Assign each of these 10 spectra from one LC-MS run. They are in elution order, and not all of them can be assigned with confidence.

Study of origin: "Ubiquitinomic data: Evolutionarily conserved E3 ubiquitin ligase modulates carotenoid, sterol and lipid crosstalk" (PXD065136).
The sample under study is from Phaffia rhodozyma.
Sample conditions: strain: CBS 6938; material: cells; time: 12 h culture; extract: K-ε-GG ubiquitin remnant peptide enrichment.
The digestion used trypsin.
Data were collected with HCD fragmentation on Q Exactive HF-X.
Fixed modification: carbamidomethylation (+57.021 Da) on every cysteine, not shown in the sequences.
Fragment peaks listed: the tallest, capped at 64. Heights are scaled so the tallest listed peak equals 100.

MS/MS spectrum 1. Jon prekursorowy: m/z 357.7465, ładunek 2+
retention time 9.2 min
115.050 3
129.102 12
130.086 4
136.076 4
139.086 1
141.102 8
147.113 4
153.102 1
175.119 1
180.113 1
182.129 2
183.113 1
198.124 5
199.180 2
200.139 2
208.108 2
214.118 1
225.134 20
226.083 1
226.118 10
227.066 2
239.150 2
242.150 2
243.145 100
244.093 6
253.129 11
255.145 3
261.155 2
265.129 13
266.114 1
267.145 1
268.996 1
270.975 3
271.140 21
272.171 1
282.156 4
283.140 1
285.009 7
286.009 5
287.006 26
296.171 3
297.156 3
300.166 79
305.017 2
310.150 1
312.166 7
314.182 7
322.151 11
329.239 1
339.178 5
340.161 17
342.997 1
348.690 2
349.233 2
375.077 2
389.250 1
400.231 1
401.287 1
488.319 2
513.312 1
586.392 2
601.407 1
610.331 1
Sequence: KAILAAK
Reliability: weak, 60%
Also possible: LIKVGGK (very weak, 10%); other (very weak, 30%)
What each peak is for the leading candidate:
y1-H2O: 129.102
y1-NH3: 130.086
y1: 147.113
b2-H2O: 182.129
b2-NH3: 183.113
b2: 200.139
precursor-NH3(2+): 349.233
y6: 586.392

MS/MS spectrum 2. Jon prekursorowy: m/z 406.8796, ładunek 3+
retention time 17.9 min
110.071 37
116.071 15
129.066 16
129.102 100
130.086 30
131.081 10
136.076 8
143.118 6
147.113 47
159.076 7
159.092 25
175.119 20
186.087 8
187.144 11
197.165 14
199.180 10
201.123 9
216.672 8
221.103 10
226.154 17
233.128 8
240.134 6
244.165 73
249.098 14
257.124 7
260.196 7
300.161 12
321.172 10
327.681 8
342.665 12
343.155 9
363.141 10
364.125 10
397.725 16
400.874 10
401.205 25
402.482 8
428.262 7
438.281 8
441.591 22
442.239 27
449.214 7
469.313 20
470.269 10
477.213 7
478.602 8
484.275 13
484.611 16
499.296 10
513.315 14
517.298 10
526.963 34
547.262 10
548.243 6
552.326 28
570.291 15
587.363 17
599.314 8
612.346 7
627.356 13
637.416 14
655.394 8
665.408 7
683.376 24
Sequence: QHDIAHELQK
Reliability: strong, 90%
What each peak is:
Imm-H: 110.071
y1-H2O: 129.102
y1-NH3: 130.086
y1: 147.113
b2-NH3: 249.098
y5(2+): 327.681
b6-H2O(2+): 342.665
b6-NH3(2+): 343.155
b3-H2O: 363.141
b3-NH3: 364.125
precursor-H2O(3+): 400.874
precursor-NH3(3+): 401.205
b4-NH3: 477.213
y4-H2O: 499.296
y4: 517.298
b5-H2O: 547.262
b5-NH3: 548.243

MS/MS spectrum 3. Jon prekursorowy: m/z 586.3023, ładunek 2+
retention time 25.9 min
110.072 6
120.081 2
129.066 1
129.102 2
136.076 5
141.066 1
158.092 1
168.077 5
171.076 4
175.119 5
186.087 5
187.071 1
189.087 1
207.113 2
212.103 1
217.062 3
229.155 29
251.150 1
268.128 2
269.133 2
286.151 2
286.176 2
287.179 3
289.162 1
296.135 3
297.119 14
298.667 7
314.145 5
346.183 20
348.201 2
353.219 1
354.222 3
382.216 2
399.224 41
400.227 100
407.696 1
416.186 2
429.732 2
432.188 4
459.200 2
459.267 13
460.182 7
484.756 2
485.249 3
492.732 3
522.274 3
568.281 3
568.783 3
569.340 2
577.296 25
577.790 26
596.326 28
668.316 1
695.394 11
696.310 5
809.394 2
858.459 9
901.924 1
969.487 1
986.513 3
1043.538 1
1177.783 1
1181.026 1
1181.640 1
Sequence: QGQYVHLGGGR
Reliability: very strong, 99%
What each peak is:
Imm-H: 110.072
Imm-Y: 136.076
a2: 158.092
b2-H2O: 168.077
y1: 175.119
b2: 186.087
int(HL): 251.150
a3: 286.151
y3: 289.162
b3-H2O: 296.135
b3-NH3: 297.119
y6(2+): 298.667
b3: 314.145
y4: 346.183
y7(2+): 348.201
y8(2+): 429.732
b4-H2O: 459.200
y5: 459.267
b4-NH3: 460.182
y9-NH3(2+): 485.249
y10(2+): 522.274
precursor-H2O(2+): 577.296
precursor-NH3(2+): 577.790
y6: 596.326
y7: 695.394
b6-NH3: 696.310
b7-NH3: 809.394
y8: 858.459
y9-NH3: 969.487
y9: 986.513
y10: 1043.538

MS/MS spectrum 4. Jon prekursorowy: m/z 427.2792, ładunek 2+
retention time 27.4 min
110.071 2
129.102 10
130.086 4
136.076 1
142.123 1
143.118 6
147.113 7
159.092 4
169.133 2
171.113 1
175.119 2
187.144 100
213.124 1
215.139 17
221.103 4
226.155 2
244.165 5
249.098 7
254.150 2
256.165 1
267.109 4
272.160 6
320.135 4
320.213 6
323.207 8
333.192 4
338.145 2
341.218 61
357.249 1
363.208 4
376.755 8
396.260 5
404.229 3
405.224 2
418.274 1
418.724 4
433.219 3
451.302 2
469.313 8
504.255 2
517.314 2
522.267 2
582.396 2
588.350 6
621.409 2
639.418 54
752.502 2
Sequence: TLGIKPPK
Reliability: very strong, 99%
What each peak is:
y1-H2O: 129.102
y1-NH3: 130.086
int(LG-CO): 143.118
y1: 147.113
int(LG): 171.113
a2: 187.144
b2: 215.139
y2-H2O: 226.155
y2: 244.165
b3-H2O: 254.150
b3: 272.160
y6(2+): 320.213
y3-H2O: 323.207
y3: 341.218
y7(2+): 376.755
int(GIKP): 396.260
precursor-H2O(2+): 418.274
y4-H2O: 451.302
y4: 469.313
y5: 582.396
y6: 639.418
y7: 752.502
Likely interfering peptide: EHALAWK, 2+, precursor 427.73. Ions: b2 267.109, y2 333.192, b3 338.145, y3 404.229, y4 517.314, b5 522.267, y5 588.350

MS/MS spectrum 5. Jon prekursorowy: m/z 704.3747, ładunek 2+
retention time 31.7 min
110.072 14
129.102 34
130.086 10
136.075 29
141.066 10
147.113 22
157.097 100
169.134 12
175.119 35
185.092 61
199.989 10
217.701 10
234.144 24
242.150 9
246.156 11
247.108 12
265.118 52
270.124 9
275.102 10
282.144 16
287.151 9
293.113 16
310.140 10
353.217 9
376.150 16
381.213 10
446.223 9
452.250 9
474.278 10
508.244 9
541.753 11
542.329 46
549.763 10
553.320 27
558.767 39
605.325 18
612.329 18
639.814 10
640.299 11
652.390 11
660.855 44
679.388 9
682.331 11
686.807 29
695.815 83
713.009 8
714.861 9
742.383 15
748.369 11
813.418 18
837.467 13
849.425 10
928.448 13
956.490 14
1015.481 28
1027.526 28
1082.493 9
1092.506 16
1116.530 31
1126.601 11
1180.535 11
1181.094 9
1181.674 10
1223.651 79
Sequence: SPPVAYNHPGLQK
Reliability: very strong, 99%
What each peak is:
Imm-H: 110.072
y1-H2O: 129.102
y1-NH3: 130.086
Imm-Y: 136.075
y1: 147.113
a2: 157.097
b2: 185.092
int(LQ): 242.150
b3: 282.144
a4: 353.217
b4: 381.213
b5: 452.250
y5: 542.329
y11(2+): 612.329
y12(2+): 660.855
y6: 679.388
int(PVAYNH): 682.331
y8: 956.490
y9: 1027.526
y10: 1126.601
y11: 1223.651

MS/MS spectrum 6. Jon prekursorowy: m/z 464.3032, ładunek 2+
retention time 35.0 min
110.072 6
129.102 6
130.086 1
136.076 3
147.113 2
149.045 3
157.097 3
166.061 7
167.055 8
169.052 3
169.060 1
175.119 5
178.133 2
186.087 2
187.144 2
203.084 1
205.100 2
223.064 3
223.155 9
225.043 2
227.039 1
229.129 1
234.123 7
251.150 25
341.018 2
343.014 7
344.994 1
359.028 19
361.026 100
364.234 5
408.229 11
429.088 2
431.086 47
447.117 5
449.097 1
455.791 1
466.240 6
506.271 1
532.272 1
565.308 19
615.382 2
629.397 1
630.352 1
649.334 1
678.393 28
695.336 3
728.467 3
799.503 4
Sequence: KALANLGLK
Reliability: strong, 85%
Also possible: KAIVLQQK (very weak, 5%)
What each peak is for the leading candidate:
y1-H2O: 129.102
y1-NH3: 130.086
y1: 147.113
precursor-NH3(2+): 455.791
y6: 615.382
y7: 728.467
y8: 799.503

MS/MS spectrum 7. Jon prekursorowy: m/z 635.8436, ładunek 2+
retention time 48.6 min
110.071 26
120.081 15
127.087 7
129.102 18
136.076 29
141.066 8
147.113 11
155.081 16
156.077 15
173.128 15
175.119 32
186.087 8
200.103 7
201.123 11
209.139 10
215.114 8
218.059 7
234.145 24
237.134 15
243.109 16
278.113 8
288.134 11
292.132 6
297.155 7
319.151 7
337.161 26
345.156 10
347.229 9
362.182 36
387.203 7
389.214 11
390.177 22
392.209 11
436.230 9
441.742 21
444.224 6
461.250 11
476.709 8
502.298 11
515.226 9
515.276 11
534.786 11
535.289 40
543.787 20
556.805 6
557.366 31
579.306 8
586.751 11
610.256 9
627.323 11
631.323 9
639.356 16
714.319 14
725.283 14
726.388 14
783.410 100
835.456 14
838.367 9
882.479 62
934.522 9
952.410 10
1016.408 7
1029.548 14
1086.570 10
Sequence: AQHVYDPLISK
Reliability: very strong, 99%
What each peak is:
Imm-H: 110.071
y1-H2O: 129.102
Imm-Y: 136.076
y1: 147.113
b2: 200.103
y2: 234.145
b3-H2O: 319.151
b3: 337.161
y3: 347.229
b4: 436.230
int(HVYD): 515.226
y5: 557.366
precursor-NH3(2+): 627.323
b6: 714.319
y7: 835.456
y8: 934.522

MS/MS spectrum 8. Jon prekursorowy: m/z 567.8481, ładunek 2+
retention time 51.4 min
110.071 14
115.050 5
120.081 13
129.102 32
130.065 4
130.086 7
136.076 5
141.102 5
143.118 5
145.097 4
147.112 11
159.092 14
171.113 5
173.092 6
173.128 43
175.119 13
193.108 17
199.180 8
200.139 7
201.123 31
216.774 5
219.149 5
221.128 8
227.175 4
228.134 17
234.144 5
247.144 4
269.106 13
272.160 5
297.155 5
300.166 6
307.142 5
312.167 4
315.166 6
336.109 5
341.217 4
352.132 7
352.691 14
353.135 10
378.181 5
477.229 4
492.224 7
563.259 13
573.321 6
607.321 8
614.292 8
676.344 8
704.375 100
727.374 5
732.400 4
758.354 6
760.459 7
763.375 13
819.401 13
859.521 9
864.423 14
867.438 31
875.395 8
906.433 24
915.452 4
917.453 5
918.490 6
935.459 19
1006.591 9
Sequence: KFVIQTLSAK
Reliability: strong, 90%
What each peak is:
Imm-F: 120.081
y1-H2O: 129.102
y1-NH3: 130.086
y1: 147.112
y2-H2O: 200.139
y2-NH3: 201.123
y7: 760.459
y8: 859.521
y9: 1006.591
Likely interfering peptide: SLATSLANCAK, 2+, precursor 568.30. Ions: b3 272.160, y3 378.181, y4 492.224, y5 563.259, b6 573.321, y6 676.344, y7 763.375, y8 864.423, y9 935.459

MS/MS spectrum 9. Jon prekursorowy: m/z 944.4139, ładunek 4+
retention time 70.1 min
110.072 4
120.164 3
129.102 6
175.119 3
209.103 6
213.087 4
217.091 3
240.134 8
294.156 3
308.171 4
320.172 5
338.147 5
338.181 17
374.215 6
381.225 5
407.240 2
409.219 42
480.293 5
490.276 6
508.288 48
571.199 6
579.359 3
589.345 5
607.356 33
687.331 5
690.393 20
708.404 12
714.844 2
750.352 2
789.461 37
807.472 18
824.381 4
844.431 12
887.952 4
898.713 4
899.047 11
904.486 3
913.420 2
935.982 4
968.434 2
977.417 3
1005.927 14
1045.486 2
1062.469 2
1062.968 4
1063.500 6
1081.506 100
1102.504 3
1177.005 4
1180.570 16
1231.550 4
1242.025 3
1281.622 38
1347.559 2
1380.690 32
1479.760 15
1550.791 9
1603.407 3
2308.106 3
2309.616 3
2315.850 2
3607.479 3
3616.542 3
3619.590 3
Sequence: EKPPDQTDGLPDEGGDIGSYEDEVEGGSMSK[GG]EHR
Reliability: strong, 90%
What each peak is:
Imm-H: 110.072
y1: 175.119
b2-H2O: 240.134
int(PDEGGD): 571.199
y24(3+): 898.713
y24(3+) M+1: 899.047
b9: 968.434
y16(2+): 977.417
y17(2+): 1005.927
y8: 1045.486
y18(2+): 1062.469
y18(2+) M+1: 1062.968
b10-H2O: 1063.500
y9: 1102.504
y21(2+): 1177.005
y10: 1231.550
y24(2+): 1347.559

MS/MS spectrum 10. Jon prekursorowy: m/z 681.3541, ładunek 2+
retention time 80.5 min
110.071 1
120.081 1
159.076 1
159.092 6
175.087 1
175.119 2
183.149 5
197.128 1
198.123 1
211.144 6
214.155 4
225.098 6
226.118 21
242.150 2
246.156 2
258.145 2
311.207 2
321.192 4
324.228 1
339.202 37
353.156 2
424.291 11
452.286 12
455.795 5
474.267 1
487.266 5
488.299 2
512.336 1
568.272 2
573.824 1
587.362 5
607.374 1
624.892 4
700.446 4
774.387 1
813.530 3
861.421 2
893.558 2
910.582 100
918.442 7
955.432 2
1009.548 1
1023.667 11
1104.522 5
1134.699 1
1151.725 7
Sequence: SHQFYVLPGWK
Reliability: strong, 90%
What each peak is:
Imm-H: 110.071
Imm-F: 120.081
Imm-W: 159.092
b2: 225.098
b3: 353.156
y4: 487.266
y8: 1009.548
Likely interfering peptide: TGVWGSNWVEAR, 2+, precursor 681.33. Ions: b2 159.076, y1 175.119, y2 246.156, b3 258.145, y4 474.267, y6 774.387, y7 861.421, y8 918.442, y9 1104.522